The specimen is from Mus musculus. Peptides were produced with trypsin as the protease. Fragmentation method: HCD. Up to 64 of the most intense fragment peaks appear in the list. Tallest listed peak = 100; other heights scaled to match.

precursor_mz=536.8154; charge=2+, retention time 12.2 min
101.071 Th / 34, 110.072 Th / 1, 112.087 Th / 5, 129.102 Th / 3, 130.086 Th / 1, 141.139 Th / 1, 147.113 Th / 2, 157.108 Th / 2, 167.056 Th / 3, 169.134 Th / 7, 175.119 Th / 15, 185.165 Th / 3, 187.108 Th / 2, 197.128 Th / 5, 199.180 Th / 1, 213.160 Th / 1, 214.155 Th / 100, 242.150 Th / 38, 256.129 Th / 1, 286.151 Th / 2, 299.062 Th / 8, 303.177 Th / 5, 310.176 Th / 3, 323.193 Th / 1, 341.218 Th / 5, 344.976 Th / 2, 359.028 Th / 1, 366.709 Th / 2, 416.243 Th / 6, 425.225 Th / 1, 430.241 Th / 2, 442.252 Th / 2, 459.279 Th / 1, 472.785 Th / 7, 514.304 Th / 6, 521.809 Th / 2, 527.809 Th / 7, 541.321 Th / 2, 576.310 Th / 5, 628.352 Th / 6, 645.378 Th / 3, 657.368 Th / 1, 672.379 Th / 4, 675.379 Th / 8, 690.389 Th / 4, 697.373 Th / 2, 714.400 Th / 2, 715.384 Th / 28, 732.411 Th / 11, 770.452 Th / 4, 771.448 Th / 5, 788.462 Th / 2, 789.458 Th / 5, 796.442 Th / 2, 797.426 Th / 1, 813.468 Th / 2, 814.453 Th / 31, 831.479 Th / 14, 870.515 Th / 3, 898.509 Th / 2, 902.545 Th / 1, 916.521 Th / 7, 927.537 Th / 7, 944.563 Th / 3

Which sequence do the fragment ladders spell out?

Precursor neutral mass is 1071.616 Da (m/z 536.8154, charge state 2+).

The y ions, taken from the C-terminus, build up from water plus a proton (19.018):
y1 175.119: +156.101 = R
y2 303.177: +128.058 = Q
y3 459.279: +156.102 = R
y ion 645.378: +186.099 = perhaps W, or S + V (order unknown)
y ion 732.411: +87.033 = S
y ion 831.479: +99.068 = V
y ion 944.563: +113.084 = L/I
Going from the last y ion to the whole peptide (MH+): 128.06 = A with the terminal +57.02

The b series is read from the N-terminus and starts from a proton (1.007):
b2 242.150: +241.143 = perhaps L/I + Q (order unknown)
b3 341.218: +99.068 = V
b ion 770.452: +429.234 = a gap, left open
b ion 898.509: +128.057 = Q
The gap from the last b ion to the whole peptide (MH+, less water) is 156.10, which corresponds to R

That gives [Carbamidomethyl]-ALVS(186.099 Da)RQR; these steps do not settle the rest. Read L as L or I.

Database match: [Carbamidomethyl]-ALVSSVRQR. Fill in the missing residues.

SV weighs 186.100, for the gap of 186.099.
Its calculated mass is 1071.615 Da, and the precursor gives 1071.616.

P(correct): 85%
Matched peaks:
ion	m/z
a1	101.07
imm. R-17	112.09
y1-18	157.11
y1	175.12
int(LV-28)	185.17
int(VS)	187.11
int(LV)	213.16
a2	214.16
b2	242.15
y2-17	286.15
y2	303.18
y5(2+)	323.19
b3	341.22
y6(2+)	366.71
y7(2+)	416.24
int(SSVR)	430.24
y3-17	442.25
y3	459.28
y8(2+)	472.79
precursor-18(2+)	527.81
y4-17	541.32
y5-17	628.35
y5	645.38
y6-18	714.40
y6-17	715.38
y6	732.41
b7	770.45
y7-18	813.47
y7-17	814.45
y7	831.48
a8	870.52
b8	898.51
y8-17	927.54
y8	944.56